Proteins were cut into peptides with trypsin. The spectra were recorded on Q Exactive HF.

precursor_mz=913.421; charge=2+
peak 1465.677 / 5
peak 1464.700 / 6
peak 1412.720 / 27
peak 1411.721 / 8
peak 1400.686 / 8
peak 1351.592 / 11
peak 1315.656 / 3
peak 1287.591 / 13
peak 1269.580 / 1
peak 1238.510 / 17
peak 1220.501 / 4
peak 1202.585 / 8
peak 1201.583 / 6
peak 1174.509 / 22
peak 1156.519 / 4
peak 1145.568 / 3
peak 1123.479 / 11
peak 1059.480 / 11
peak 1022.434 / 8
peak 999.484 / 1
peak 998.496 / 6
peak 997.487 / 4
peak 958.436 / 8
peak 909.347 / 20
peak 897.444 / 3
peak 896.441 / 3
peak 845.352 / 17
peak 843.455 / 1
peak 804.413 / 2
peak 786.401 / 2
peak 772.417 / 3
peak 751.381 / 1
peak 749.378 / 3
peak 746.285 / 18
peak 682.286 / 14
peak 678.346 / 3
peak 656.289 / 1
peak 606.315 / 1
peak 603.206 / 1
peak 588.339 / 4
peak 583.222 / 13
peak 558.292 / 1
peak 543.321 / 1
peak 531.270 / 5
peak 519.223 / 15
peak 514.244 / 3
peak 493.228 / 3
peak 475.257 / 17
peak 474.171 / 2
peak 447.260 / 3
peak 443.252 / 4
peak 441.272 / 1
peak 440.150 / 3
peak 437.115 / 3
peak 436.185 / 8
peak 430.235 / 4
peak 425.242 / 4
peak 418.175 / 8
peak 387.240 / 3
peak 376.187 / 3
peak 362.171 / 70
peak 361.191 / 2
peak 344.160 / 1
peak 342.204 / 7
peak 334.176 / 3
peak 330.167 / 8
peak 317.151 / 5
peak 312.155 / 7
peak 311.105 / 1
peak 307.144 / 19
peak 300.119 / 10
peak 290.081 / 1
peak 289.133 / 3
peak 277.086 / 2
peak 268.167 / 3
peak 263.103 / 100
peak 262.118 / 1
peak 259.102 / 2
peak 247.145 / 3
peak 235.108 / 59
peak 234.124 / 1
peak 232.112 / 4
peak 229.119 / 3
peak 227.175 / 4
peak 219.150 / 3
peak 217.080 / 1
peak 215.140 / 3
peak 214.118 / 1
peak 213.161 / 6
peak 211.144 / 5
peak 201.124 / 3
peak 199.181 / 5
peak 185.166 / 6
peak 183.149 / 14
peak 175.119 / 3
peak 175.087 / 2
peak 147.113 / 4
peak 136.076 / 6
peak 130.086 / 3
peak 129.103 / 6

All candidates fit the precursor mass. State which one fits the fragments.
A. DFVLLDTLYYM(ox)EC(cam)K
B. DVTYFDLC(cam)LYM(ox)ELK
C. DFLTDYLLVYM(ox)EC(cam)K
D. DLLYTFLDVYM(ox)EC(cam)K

Choice A, DFVLLDTLYYM(ox)EC(cam)K.

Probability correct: 0.99
Identified fragments: b(2) (263.10), b(3) (362.17), a(2) (235.11), y(9)-CH4SO (1174.51), y(6) (909.35), y(2) (307.14), y(5) (746.29), y(6)-CH4SO (845.35), y(9) (1238.51), b(4) (475.26), y(4)-CH4SO (519.22), y(5)-CH4SO (682.29), y(10)-CH4SO (1287.59), y(4) (583.22), y(8)-CH4SO (1059.48), y(10) (1351.59), y(8) (1123.48), y(3)-H2O (418.18), y(7) (1022.43), internal LDT (330.17), y(11)-CH4SO (1400.69), y(3) (436.19), y(7)-CH4SO (958.44), internal LDT-H2O (312.16), internal LLD (342.20), internal VL-CO (185.17), immonium Y (136.08), y(1)-H2O (129.10), internal VL (213.16), internal LL-CO (199.18), internal LL (227.18), y(1) (147.11), internal LLDT (443.25), b(5) (588.34), y(9)-H2O (1220.50), y(2)-H2O (289.13), internal DTLY (493.23), internal FV (247.15), internal TL (215.14), internal M(ox)EC(cam) (437.12), internal LD (229.12), internal LD-CO (201.12), a(4) (447.26), a(3) (334.18), internal YM(ox)E (440.15), internal FV-CO (219.15), y(1)-NH3 (130.09), b(7)-H2O (786.40), internal YYM(ox) (474.17), internal M(ox)E (277.09), b(7) (804.41), internal VLLD (441.27), internal DT (217.08), internal YM(ox) (311.11), internal EC(cam) (290.08), b(3)-H2O (344.16)